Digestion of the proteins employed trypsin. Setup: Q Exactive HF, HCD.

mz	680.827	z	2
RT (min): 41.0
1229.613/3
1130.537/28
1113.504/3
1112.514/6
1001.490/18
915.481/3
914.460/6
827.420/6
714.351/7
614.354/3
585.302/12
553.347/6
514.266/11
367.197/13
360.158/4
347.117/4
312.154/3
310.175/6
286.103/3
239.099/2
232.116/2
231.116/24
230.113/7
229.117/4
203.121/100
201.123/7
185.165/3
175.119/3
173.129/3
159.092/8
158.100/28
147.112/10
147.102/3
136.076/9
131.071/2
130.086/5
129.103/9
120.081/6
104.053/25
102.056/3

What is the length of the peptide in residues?
Its length is 12 residues.

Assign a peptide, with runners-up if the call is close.
1) MVESSLEAFGYK [high, 99%]

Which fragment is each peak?
- 147.11: y(1)
- 310.18: y(2)
- 367.20: y(3)
- 514.27: y(4)
- 585.30: y(5)
- 714.35: y(6)
- 827.42: y(7)
- 914.46: y(8)
- 1001.49: y(9)
- 1130.54: y(10)
- 1229.61: y(11)
- 231.12: b(2)
- 360.16: b(3)
- 129.10: y(1)-H2O
- 130.09: y(1)-NH3
- 1112.51: y(10)-H2O
- 1113.50: y(10)-NH3
- 203.12: a(2)
- 173.13: internal SL-CO
- 201.12: internal SL
- 229.12: internal VE
- 102.06: imm E
- 104.05: imm M
- 120.08: imm F
- 136.08: imm Y

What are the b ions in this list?
b2 and b3.

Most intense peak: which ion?
The signal at m/z 203.121 is annotated a(2): the first 2 residues (MV), charge 1+, minus CO.

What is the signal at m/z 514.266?
The ion y(4) gives the peak at m/z 514.266; it corresponds to the last 4 residues (FGYK), charge 1+.